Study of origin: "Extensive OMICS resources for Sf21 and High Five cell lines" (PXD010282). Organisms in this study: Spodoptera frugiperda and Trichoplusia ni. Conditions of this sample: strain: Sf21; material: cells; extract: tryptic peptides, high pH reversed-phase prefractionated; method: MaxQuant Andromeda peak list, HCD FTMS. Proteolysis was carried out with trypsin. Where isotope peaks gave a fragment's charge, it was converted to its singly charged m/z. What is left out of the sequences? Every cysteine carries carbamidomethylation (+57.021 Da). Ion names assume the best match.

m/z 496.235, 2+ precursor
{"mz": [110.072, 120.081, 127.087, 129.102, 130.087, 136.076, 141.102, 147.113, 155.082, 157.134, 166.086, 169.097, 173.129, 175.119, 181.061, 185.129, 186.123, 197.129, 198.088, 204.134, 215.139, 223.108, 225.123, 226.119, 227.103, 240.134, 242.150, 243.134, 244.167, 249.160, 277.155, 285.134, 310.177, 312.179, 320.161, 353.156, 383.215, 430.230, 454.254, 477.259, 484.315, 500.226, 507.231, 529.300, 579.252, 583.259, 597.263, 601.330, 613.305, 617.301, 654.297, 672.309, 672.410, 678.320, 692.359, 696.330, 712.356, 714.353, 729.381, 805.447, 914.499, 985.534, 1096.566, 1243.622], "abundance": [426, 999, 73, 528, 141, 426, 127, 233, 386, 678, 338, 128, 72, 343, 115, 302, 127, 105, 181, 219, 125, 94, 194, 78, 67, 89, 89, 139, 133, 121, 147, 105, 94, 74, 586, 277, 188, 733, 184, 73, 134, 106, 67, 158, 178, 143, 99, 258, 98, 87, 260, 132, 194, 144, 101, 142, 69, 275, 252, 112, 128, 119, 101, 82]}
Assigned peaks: 166.086 [y1 +F], 223.108 [y2 +G], 320.161 [y3 +P], 353.156 [b3 +TNH], 500.226 [b4 +F], 672.309 [b6 +TA], 198.088 [b2-H2O], 583.259 [b5-H2O], 654.297 [b6-H2O], 226.119 [APG internal], 110.072 [H immonium], 120.081 [F immonium]
Putative IDs:
1. TNHFTAPGF (confidence 99%)
PTMs: none
Share of listed intensity explained: 28%
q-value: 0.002
Measured neutral mass: 990.455 Da
Termini: one end was not made by the enzyme
Residues whose order the peaks leave open: T1-H3, T5-A6